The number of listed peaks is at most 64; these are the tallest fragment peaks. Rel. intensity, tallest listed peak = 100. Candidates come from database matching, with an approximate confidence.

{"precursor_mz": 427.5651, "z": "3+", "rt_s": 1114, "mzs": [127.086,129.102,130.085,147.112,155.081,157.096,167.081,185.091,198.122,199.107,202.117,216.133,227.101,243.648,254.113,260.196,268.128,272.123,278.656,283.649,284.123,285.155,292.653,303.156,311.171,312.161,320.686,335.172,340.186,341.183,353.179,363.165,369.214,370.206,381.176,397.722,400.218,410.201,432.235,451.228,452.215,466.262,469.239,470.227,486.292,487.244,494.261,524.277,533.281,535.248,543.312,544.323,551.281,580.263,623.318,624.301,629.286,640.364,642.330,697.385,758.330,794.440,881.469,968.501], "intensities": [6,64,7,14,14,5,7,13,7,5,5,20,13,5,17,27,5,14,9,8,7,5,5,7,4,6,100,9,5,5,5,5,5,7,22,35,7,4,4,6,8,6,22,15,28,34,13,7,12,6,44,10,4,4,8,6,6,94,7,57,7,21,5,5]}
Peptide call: SKPSSPGPGPEIK
Reliability: 99%
PTMs: none
Intensity explained: 86%
Stretches of unproven order: S1-K2, P10-E11
Ion assignments: int PG-28 (127.086), y(1)-18 (129.102), y(1)-17 (130.085), y(1) (147.112), int PG (155.081), b(3)^2 (157.096), int PS-18 (167.081), int PS (185.091), b(2)-18 (198.122), b(2)-17 (199.107), b(2) (216.133), int PE (227.101), y(4)^2 (243.648), int PSS-18 (254.113), y(2) (260.196), int PSS (272.123), b(6)-18^2 (283.649), int GPE (284.123), b(6)^2 (292.653), b(7)-18^2 (312.161), y(6)^2 (320.686), int PEI (340.186), int PGPE (381.176), y(8)^2 (397.722), b(4) (400.218), y(9)-18^2 (432.235), b(5)-18 (469.239), b(5)-17 (470.227), y(4) (486.292), b(5) (487.244), int PGPEI (494.261), y(11)-18^2 (524.277), y(11)^2 (533.281), int PGPGPE (535.248), y(5) (543.312), b(7)-18 (623.318), b(7)-17 (624.301), y(6) (640.364), y(7) (697.385), y(8) (794.440), y(9) (881.469), y(10) (968.501)

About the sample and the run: The sample: run type: standard. Fragmentation method: HCD. No biological sample was used; the peptides were synthesised.